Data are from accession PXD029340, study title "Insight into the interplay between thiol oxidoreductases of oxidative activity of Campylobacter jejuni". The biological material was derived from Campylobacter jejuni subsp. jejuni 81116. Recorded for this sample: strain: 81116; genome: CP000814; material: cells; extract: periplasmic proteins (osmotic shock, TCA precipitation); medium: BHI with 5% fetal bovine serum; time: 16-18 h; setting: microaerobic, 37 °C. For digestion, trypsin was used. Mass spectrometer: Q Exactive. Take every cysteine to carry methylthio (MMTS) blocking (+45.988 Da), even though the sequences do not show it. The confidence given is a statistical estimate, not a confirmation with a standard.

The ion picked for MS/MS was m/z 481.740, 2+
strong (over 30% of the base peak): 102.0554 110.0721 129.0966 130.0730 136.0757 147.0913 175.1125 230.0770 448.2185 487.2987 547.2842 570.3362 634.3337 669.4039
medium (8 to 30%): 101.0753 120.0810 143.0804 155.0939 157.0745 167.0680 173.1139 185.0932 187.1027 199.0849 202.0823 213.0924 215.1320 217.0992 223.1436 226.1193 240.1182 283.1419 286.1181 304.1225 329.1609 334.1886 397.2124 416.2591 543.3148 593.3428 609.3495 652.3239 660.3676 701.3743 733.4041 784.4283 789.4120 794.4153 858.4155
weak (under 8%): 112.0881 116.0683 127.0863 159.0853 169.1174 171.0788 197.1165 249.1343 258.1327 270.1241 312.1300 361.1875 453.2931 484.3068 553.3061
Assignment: NDVM[Oxidation]ALQR, probability 0.90
Modifications: oxidation on M4 | Theoretical neutral mass: 961.4651 Da | Species: Campylobacter jejuni | Neutral mass: 961.465 Da | Order not shown by the fragments: N1-D2, L6-R8
Explained peaks: 416.2591 y3 +LQR, 487.2987 y4 +A, 634.3337 y5 +M[Oxidation], 733.4041 y6 +V, 230.0770 b2 +ND, 570.3362 y5-CH4SO, 669.4039 y6-CH4SO, 784.4283 y7-CH4SO, 202.0823 a2, 112.0881 Imm-R-NH3